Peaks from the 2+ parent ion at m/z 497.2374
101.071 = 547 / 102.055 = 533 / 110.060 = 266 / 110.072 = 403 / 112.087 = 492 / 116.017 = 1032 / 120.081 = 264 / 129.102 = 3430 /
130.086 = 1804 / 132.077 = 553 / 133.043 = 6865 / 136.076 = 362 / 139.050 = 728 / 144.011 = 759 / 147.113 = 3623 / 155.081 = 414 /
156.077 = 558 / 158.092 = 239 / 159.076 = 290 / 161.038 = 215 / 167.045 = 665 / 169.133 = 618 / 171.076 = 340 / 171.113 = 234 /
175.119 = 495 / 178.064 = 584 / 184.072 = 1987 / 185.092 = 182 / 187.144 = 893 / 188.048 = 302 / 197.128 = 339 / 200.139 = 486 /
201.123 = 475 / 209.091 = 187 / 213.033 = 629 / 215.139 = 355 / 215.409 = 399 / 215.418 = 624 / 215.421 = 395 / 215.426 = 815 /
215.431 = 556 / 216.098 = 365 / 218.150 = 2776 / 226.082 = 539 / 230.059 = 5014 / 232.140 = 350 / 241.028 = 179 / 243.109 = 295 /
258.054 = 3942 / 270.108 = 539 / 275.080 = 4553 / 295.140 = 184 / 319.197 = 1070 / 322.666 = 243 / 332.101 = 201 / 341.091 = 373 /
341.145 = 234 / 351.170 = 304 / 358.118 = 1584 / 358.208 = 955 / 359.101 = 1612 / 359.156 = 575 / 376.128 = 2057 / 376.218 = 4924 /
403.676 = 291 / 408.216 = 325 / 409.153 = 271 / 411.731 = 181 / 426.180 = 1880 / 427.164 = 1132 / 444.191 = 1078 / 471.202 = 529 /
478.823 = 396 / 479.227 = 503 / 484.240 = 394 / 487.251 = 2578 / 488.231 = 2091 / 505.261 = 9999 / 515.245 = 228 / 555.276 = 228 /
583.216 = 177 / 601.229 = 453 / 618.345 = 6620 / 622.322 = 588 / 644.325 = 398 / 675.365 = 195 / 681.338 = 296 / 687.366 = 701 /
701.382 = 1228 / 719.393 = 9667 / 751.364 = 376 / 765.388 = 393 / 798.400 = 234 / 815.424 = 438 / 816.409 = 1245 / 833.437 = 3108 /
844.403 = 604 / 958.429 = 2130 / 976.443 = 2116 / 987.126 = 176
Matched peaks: immonium E (102.055) | y1-H2O (129.102) | y1-NH3 (130.086) | a1 (133.043) | y1 (147.113) | int GT (159.076) | int TI-CO (187.144) | int TI-H2O (197.128) | y2-H2O (200.139) | y2-NH3 (201.123) | int TI (215.139) | int NT (216.098) | y2 (218.150) | b2-NH3 (258.054) | b2 (275.080) | y3 (319.197) | b3-H2O (358.118) | y4-H2O (358.208) | b3-NH3 (359.101) | int EGTA (359.156) | b3 (376.128) | y4 (376.218) | y8-H2O^2 (408.216) | b4-H2O (471.202) | y5-H2O (487.251) | prec-H2O^2 (488.231) | y5 (505.261) | b5-NH3 (601.229) | y6 (618.345) | y7-H2O (701.382) | y7 (719.393) | y8-H2O (815.424) | y8-NH3 (816.409) | y8 (833.437)
Likeliest peptide: C(+57.02)NTIEGTAK, 0.99
PTMs: carbamidomethylation on C1 | Formula: C39H68N12O16S | Bonds covered: 8 of 8 | Species: Homo sapiens

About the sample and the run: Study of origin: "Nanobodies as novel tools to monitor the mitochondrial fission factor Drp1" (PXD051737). The sample material stems from Homo sapiens. Sample conditions: strain: U2OS; material: cell lysate pull-down (bound fraction); extract: nanotrap immunoprecipitation. The protein sample was treated with trypsin for digestion. The instrument used was Q Exactive HF. Note that fragments of known charge are reported as if singly charged.